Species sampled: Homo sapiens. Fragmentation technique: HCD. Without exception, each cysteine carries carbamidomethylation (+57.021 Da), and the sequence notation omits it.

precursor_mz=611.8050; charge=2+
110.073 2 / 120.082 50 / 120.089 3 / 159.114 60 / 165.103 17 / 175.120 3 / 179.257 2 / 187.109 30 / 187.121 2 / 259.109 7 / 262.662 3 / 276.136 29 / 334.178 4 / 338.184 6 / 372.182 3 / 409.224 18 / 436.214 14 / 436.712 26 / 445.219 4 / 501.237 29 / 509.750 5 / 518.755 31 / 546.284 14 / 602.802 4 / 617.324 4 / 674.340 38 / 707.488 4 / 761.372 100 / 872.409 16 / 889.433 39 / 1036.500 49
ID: SVFQSGAHAYR - 99%
Modifications: none
Theoretical neutral mass: 1221.5891 Da
Mass error: +5.2 ppm
Bonds covered: 9 of 10
Protein match: Sialidase-2 (NEU2, Q9Y3R4)
Protein positions: 11-21
Taxon: Homo sapiens
Measured neutral mass: 1221.595 Da
Order not fixed by the main ion series: S1-V2
Peak labels: 110.073 is immonium H, 120.082 is immonium F, 159.114 is a2, 175.120 is y1, 187.109 is b2, 276.136 is int(FQ), 334.178 is b3, 338.184 is y2, 372.182 is y7-18^2, 409.224 is y3, 436.214 is y8-18^2, 436.712 is y8-17^2, 445.219 is y8^2, 509.750 is y9-18^2, 518.755 is y9^2, 546.284 is y4, 602.802 is parent-18^2, 617.324 is y5, 674.340 is y6, 761.372 is y7, 872.409 is y8-17, 889.433 is y8, 1036.500 is y9